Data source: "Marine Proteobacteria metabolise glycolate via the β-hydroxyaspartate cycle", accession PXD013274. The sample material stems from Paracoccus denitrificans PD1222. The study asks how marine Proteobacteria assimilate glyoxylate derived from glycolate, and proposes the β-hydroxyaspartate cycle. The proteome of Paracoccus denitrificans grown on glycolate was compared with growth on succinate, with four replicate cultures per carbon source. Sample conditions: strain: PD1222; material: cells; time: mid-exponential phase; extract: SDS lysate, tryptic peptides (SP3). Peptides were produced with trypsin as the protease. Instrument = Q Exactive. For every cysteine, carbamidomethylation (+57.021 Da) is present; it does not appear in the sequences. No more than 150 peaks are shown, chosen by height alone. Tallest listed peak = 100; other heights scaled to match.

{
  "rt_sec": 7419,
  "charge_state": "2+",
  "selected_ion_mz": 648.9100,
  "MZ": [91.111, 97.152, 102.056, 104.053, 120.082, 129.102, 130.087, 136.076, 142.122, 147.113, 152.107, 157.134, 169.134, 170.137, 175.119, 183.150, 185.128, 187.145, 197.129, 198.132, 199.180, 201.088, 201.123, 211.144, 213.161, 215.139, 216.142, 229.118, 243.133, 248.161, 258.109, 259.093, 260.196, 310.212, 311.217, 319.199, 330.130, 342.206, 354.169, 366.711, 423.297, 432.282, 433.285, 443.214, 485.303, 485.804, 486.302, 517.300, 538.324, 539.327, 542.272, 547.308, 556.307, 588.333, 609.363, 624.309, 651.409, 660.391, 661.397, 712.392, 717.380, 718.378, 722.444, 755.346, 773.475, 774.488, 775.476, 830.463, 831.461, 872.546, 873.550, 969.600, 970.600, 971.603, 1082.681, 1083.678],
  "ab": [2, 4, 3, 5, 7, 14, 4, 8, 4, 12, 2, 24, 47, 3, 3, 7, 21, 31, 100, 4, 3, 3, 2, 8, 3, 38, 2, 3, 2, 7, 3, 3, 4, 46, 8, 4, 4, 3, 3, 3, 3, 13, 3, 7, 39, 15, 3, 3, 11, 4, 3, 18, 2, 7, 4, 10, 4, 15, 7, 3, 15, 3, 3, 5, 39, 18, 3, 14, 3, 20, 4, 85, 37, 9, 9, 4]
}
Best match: LTLPVLLDLATK [secure, 99%]
PTMs: none | Chemical formula: C61H109N13O17 | Monoisotopic mass: 1295.8064 Da | Error: -0.8 ppm | Backbone bonds with an ion: 10 of 11 | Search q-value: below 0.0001 | Order taken from the database: L1-T2
Fragment ions:
129.10 → y1-H2O
130.09 → y1-NH3
147.11 → y1
157.13 → LA-CO internal
183.15 → LP-CO internal
185.13 → LA internal
187.15 → a2
197.13 → b2-H2O
198.13 → b2-H2O iso1
201.12 → LD-CO internal
211.14 → LP internal
213.16 → VL internal
215.14 → b2
216.14 → b2 iso1
229.12 → LD internal
248.16 → y2
310.21 → b3-H2O
311.22 → b3-H2O iso1
319.20 → y3
342.21 → LLD internal
423.30 → LPVL internal
432.28 → y4
433.29 → y4 iso1
485.30 → y9 2+
485.80 → y9 2+ iso1
486.30 → y9 2+ iso2
538.32 → PVLLD internal
539.33 → PVLLD internal iso1
547.31 → y5
651.41 → PVLLDL internal
660.39 → y6
661.40 → y6 iso1
773.48 → y7
872.55 → y8
873.55 → y8 iso1
969.60 → y9
970.60 → y9 iso1
971.60 → y9 iso2
1082.68 → y10
1083.68 → y10 iso1